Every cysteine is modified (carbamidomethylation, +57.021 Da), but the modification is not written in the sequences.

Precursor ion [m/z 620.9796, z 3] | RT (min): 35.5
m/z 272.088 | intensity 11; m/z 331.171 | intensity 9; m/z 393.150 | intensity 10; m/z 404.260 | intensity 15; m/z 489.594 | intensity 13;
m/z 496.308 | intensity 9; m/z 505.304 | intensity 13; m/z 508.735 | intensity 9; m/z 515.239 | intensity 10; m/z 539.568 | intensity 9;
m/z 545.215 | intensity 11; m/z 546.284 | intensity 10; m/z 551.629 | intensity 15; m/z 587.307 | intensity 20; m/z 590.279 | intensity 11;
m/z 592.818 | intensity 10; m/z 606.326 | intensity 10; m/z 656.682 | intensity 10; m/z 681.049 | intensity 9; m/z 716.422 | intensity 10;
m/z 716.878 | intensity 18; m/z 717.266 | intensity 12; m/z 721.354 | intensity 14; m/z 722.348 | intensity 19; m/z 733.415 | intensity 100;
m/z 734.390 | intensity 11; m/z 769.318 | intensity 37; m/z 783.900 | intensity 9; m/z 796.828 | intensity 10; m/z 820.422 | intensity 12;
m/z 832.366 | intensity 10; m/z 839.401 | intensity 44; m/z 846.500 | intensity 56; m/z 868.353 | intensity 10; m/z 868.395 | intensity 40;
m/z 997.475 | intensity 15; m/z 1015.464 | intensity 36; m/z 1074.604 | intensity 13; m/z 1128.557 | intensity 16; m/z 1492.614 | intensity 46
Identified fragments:
y3 +KEK 404.260
y4 +T 505.304
y6 +LD 733.415
y7 +I 846.500
b7 769.318
b8 +V 868.395
b9 +F 1015.464
b10 +I 1128.557
Proposed sequence: SSLNHDDVFILDTKEK
Confidence in the match: strong
Lower-ranked matches: none
Chemical formula: C81H129N21O29
Calculated monoisotopic mass: 1859.9265 Da
Mass error: -5.1 ppm
Share of listed intensity explained: 42%

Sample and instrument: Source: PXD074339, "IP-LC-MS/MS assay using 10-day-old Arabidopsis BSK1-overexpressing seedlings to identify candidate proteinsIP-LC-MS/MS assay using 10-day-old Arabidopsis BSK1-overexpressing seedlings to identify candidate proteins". Origin (species): Arabidopsis thaliana. The study seeks proteins that interact with the kinase BSK1 in Arabidopsis. Sample conditions: material: seedlings; time: 10 days; extract: anti-GFP immunoprecipitation. Enzyme: trypsin. The instrument was timsTOF Pro, and the fragmentation method was CID.